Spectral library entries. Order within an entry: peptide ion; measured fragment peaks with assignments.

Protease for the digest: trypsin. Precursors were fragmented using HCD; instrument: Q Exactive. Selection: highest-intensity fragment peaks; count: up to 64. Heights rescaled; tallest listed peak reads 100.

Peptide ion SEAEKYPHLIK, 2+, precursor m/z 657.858
102.055:6.6 [Imm-E] 110.072:17.0 [Imm-H] 115.087:6.7 126.055:9.2 129.102:73.0 [y1-H2O]
130.086:17.7 [y1-NH3] 136.076:6.6 [Imm-Y] 147.113:43.9 [y1] 154.050:13.0 171.077:11.6
173.092:7.6 [internal EA-CO] 175.119:6.3 189.087:57.6 [a2] 199.071:3.7 [b2-H2O] 199.180:3.8
201.087:18.6 [internal EA] 217.082:100.0 [b2] 235.119:20.3 [internal PH] 240.134:16.8 [internal EK-H2O] 242.187:5.0 [y2-H2O]
251.151:7.3 [internal HL] 258.145:5.2 [internal EK] 260.197:34.7 [y2] 270.109:4.0 [b3-H2O] 288.119:36.8 [b3]
329.182:3.7 [internal AEK] 348.203:10.1 [internal PHL] 373.281:15.2 [y3] 389.168:4.3 [a4] 417.162:13.5 [b4]
420.225:4.1 444.282:3.9 449.779:6.2 [y7^2+] 457.722:20.9 461.287:8.4 [internal PHLI]
471.720:51.4 [b8^2+] 510.340:12.6 [y4] 511.267:5.1 [internal YPHL] 514.265:13.3 528.262:22.2 [b9^2+]
545.255:4.0 [b5] 549.819:19.8 [y9^2+] 584.805:4.3 [b10^2+] 605.335:3.6 [y10-H2O^2+] 607.393:45.4 [y5]
624.350:4.0 639.362:5.5 648.853:4.5 [p-H2O^2+] 690.310:7.4 [b6-H2O] 708.319:15.3 [b6]
726.355:4.3 752.444:7.0 755.344:3.6 768.405:4.0 770.456:28.7 [y6]
805.373:4.7 [b7] 839.441:7.4 898.551:18.1 [y7] 942.432:12.6 [b8] 952.524:6.5
1027.603:9.3 [y8] 1055.517:11.3 [b9] 1098.633:16.3 [y9] 1168.601:5.3 [b10]
Certainty: confident

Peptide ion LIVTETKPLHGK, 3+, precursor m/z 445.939
101.071:4.6 102.055:7.4 [Imm-E] 110.072:10.7 [Imm-H] 113.071:5.6 128.107:6.3
129.102:45.8 [y1-H2O] 130.086:10.0 [y1-NH3] 136.076:8.1 139.050:4.4 141.066:5.1
147.113:13.2 [y1] 149.045:8.1 167.055:19.2 173.128:23.9 175.119:14.0
177.069:5.7 183.113:12.4 184.072:6.4 184.108:4.5 185.165:15.2
186.124:5.5 [y2-H2O] 187.144:7.5 199.180:100.0 [a2] 201.123:29.3 203.103:8.5
204.134:18.8 [y2] 205.064:18.7 212.103:7.5 213.087:4.0 213.160:5.8
223.063:6.4 225.043:5.7 227.175:25.7 [b2] 230.150:9.7 231.097:10.1
274.187:4.7 276.101:12.3 312.155:4.8 341.018:6.5 341.194:11.6 [y3]
359.028:74.0 375.235:16.5 377.713:4.0 390.740:6.2 [y7^2+] 414.240:26.9
488.318:18.0 496.779:4.4 [y9-H2O^2+] 497.283:4.7 [y9-H2O^2+ 13C] 505.785:33.0 [y9^2+] 533.318:4.3
546.315:7.2 [y10-H2O^2+] 551.330:33.1 [y5] 555.319:27.6 [y10^2+] 598.369:3.7 599.351:6.1
611.864:5.0 [y11^2+] 616.378:23.8 679.424:6.8 [y6] 687.413:8.3 744.436:14.0
754.420:14.1 780.473:16.0 [y7] 909.515:10.7 [y8] 1010.562:11.2 [y9]
Certainty: confident

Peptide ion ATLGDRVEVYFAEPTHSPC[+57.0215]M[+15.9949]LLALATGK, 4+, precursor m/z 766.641
215.139:11.1 [internal TL] 219.113:19.0 [internal FA] 225.098:11.4 [internal HS] 229.118:43.8 [internal VE] 233.165:9.2
245.059:9.1 268.165:11.0 [b3-H2O] 283.144:21.1 [internal YF-CO] 305.182:50.2 [y3] 311.139:14.4 [internal YF]
328.187:40.6 [internal VEV] 336.167:9.5 [internal PTH] 344.127:8.1 348.155:8.2 [internal FAE] 354.141:12.5
376.219:39.8 [y4] 423.199:15.3 [internal PTHS] 427.255:16.4 466.267:8.1 471.257:9.1 [b9^2+]
489.304:27.8 [y5] 538.791:8.2 552.788:9.2 [b10^2+] 557.270:9.7 560.341:45.4 [y6]
623.278:8.5 656.333:9.0 670.351:8.7 673.424:28.2 [y7] 707.863:16.8 [y13^2+]
769.422:11.9 774.914:15.5 [y15-CH4SO^2+] 786.506:10.7 [y8] 797.908:10.4 [y15-H2O^2+] 798.409:14.0 [y15-H2O^2+ 13C]
806.913:55.6 [y15^2+] 842.436:65.6 [b8] 862.425:14.7 [y16-H2O^2+] 862.930:18.5 [y16-H2O^2+ 13C] 871.433:9.2 [y16^2+]
874.958:9.9 [y17-CH4SO^2+] 879.493:9.4 906.953:28.9 [y17^2+] 913.513:11.4 [a9] 926.792:8.7 [y25^3+]
941.505:100.0 [b9] 948.489:8.8 [y18-CH4SO^2+] 964.485:10.6 [y26^3+] 980.486:18.2 [y18^2+] 993.538:19.5
1066.501:11.2 1076.573:18.6 [a10] 1104.568:87.2 [b10] 1106.594:22.7 1107.630:13.0
1126.630:19.2 [y11-CH4SO] 1152.578:18.1 1190.628:32.2 [y11] 1205.691:9.1 1213.658:11.4 [y12-CH4SO]
1251.640:22.2 [b11] 1277.657:17.2 [y12] 1279.645:12.0 1322.671:9.3 [b12]
Certainty: confident